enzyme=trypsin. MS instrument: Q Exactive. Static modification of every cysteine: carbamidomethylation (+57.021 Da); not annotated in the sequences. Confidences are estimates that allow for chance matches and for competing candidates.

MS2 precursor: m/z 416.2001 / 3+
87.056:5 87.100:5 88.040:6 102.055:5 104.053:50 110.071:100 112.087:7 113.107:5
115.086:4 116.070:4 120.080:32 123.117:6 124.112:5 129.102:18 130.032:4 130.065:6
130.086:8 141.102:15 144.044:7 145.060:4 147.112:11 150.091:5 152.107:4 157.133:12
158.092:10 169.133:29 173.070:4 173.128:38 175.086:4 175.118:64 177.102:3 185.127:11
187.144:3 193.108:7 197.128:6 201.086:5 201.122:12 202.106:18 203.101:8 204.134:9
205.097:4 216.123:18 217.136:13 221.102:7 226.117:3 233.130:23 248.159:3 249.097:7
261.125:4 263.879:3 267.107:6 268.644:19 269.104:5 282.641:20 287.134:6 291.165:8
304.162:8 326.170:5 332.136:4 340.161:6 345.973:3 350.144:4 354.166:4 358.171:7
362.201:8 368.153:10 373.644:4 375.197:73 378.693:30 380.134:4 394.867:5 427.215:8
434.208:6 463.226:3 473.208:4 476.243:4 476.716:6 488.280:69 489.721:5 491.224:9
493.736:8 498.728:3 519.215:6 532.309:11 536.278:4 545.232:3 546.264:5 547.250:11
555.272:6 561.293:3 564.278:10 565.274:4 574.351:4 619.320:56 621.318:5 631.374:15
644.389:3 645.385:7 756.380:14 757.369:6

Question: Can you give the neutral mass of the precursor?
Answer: Taking the proton mass 1.00728 off the m/z and then multiplying by 3 gives 1245.578 Da.

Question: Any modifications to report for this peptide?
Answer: Yes. Present: oxidation on M1.

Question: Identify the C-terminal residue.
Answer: Arginine, written R.

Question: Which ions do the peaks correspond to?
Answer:
175.118  y(1)
304.162  y(2)
375.197  y(3)
488.280  y(4)
619.320  y(5)
756.380  y(6)
378.693  y(6)++
493.736  y(8)++
261.125  b(2)
158.092  y(1)-NH3
287.134  y(2)-NH3
358.171  y(3)-NH3
434.208  y(7)-H2O++
197.128  b(2)-CH4SO
427.215  b(4)-CH4SO
473.208  b(4)-H2O
564.278  b(5)-CH4SO
233.130  a(2)
394.867  prec-CH4SO+++
157.133  int IA-CO
185.127  int IA
201.086  int AE
249.097  int EH-H2O
267.107  int EH
269.104  int HM
350.144  int TEH-H2O
368.153  int TEH
102.055  imm(E)
104.053  imm(M)
110.071  imm(H)
112.087  imm(R-NH3)

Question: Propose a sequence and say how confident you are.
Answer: M[Oxidation]LTEHMIAER
Certainty: 0.99

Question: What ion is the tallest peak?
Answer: Ion imm(H) is the peak at m/z 110.071: the immonium ion of histidine.

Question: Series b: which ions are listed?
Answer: b2.

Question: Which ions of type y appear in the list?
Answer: y1, y2, y3, y4, y5, y6 and y8.

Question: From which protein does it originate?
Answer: DUF465 domain-containing protein (NITMOv2_1470, A0A0K2GBD3), residues 1 to 10.